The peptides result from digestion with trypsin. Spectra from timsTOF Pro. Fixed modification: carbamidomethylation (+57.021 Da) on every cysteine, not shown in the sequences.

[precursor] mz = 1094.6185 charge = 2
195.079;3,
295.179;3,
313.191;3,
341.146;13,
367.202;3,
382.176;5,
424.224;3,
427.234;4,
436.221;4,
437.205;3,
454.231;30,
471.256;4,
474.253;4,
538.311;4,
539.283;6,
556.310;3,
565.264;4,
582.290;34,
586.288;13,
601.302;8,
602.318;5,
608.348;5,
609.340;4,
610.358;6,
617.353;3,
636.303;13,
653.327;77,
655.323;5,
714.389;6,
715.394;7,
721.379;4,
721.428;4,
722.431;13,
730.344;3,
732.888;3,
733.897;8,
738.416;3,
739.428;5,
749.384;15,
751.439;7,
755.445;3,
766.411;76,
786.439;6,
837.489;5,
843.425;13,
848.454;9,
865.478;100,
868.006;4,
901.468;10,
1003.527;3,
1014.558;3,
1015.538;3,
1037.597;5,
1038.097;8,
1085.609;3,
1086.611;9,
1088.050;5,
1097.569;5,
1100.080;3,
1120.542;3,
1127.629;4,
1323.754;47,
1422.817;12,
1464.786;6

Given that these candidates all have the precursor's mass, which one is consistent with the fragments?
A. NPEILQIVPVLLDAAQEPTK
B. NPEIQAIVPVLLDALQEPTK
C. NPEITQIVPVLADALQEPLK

It's B: NPEIQAIVPVLLDALQEPTK. Looking at matched b and y ions, we get 6 for A, 17 for B and 4 for C.

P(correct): 0.99
Interpreted peaks:
  474.25 y4
  602.32 y5
  715.39 y6
  786.44 y7
  901.47 y8
  1014.56 y9
  1127.63 y10
  1323.75 y12
  1422.82 y13
  868.01 y16++
  1037.60 y19++
  341.15 b3
  454.23 b4
  582.29 b5
  653.33 b6
  766.41 b7
  865.48 b8
  195.08 b2-NH3
  436.22 b4-H2O
  437.21 b4-NH3
  565.26 b5-NH3
  636.30 b6-NH3
  749.38 b7-NH3
  848.45 b8-NH3
  738.42 a7
  837.49 a8
  1085.61 p-H2O++
  539.28 int(PEIQA)
  1038.10 y19++ M+1